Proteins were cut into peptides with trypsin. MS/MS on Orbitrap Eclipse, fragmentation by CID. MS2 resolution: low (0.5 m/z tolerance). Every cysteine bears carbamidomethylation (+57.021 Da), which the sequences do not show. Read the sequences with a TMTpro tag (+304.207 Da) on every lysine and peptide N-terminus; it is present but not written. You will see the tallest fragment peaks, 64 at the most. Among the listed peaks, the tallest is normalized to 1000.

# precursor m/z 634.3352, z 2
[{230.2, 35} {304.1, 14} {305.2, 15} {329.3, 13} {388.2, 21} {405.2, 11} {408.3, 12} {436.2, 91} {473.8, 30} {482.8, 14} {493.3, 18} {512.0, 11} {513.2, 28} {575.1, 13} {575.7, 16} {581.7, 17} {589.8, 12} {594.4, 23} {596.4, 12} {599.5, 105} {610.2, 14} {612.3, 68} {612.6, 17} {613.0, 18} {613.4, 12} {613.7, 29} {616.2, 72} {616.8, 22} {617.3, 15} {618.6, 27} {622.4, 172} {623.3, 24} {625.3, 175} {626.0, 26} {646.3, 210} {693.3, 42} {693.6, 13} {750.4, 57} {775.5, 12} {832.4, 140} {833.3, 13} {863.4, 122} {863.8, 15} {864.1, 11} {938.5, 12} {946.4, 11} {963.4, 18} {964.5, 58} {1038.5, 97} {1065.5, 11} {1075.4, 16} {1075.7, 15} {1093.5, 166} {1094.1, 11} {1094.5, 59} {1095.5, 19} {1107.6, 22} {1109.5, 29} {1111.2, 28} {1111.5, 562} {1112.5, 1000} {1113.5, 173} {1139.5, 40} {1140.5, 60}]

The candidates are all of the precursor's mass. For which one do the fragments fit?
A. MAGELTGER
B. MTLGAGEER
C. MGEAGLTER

Candidate C. The b and y ions that match come to 7 for A, 6 for B and 15 for C.

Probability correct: 0.99
Fragment ions:
b1 436.2
a3 594.4
b3 622.4
b3 iso1 623.3
prec-H2O++ 625.3
y6 646.3
b4 693.3
b5 750.4
y8 832.4
y8 iso1 833.3
b6 863.4
b7 964.5
b8 1093.5